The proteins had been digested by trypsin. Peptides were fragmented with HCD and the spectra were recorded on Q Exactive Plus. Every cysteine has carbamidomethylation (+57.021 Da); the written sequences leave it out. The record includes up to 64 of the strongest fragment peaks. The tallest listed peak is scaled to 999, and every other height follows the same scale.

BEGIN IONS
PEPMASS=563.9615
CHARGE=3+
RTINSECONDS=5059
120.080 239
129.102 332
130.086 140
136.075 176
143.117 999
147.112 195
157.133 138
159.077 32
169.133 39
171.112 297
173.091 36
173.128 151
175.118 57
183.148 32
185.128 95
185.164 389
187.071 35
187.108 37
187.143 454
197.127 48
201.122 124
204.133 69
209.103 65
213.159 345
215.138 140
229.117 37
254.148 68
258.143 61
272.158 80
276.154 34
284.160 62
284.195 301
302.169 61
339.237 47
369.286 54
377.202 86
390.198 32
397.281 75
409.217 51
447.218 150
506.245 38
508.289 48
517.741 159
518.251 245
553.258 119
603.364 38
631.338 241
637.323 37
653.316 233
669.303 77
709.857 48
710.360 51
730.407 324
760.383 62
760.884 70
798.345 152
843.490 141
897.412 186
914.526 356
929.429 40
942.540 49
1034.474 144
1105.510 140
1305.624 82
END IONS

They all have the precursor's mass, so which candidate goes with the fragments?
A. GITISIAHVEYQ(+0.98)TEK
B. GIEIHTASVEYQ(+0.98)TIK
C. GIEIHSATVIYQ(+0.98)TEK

A fits best.

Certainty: 99%
Ions assigned:
- y1-18, 129.10
- y1-17, 130.09
- imm. Y, 136.08
- a2, 143.12
- y1, 147.11
- b2, 171.11
- b3-18, 254.15
- y2-18, 258.14
- b3, 272.16
- y2, 276.15
- internal-TIS-18, 284.16
- internal-TIS, 302.17
- y3, 377.20
- internal-SIAH, 409.22
- y4, 506.25
- y8^2, 517.74
- y9^2, 553.26
- y11^2, 653.32
- y5, 669.30
- y12^2, 709.86
- y12^2 M+1, 710.36
- y13^2, 760.38
- y13^2 M+1, 760.88
- y6, 798.35
- y7, 897.41
- y8, 1034.47
- y9, 1105.51
- y11, 1305.62